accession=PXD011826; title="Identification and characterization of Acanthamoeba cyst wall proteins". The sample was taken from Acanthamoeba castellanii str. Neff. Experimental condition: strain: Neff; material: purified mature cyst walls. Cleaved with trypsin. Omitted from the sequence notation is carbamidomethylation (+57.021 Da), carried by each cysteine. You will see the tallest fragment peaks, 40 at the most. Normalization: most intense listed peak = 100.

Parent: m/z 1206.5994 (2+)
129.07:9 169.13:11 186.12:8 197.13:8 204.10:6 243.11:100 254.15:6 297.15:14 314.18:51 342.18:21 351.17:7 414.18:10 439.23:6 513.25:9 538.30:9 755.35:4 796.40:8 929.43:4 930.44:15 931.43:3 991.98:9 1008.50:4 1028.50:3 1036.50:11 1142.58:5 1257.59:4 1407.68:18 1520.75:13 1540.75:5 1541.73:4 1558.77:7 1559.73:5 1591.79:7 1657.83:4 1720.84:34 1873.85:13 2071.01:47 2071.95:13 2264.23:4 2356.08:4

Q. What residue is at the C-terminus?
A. The residue is alanine (A).

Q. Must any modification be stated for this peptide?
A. No modifications to list.

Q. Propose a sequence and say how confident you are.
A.
1. GANVPVGCVSLTDVIHELAEFNA: 0.99

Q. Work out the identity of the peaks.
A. b2 (129.07), VP-CO internal (169.13), VP internal (197.13), y2 (204.10), b3 (243.11), PVG internal (254.15), a4 (314.18), b4 (342.18), y3 (351.17), PVGC internal (414.18), b5 (439.23), PVGCV internal (513.25), b6 (538.30), b8 (755.35), y17-NH3²⁺ (929.43), y8 (930.44), y10 (1142.58), y11 (1257.59), y14-H2O (1540.75), y14-NH3 (1541.73), y14 (1558.77), y15 (1657.83), y19 (2071.01)